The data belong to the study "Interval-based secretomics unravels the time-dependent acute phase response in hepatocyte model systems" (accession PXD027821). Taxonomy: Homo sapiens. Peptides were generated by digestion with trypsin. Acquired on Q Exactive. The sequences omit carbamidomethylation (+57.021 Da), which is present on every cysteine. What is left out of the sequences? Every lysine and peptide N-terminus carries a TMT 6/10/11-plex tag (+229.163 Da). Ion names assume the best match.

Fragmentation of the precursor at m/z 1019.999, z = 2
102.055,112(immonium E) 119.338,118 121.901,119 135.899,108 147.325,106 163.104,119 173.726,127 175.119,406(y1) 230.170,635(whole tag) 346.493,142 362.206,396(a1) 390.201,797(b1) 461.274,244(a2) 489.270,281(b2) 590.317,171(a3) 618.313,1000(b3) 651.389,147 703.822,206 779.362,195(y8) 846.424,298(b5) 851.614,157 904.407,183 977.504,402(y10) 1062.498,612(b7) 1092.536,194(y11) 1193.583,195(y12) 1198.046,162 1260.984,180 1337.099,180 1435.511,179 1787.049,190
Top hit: CVEVETDVVSNTSGSAR 99%
PTMs: only the fixed ones | Protein match: Exosome complex component RRP42 (EXOSC7, Q15024) | Residues the ladder does not order: V4-E5, S10-A16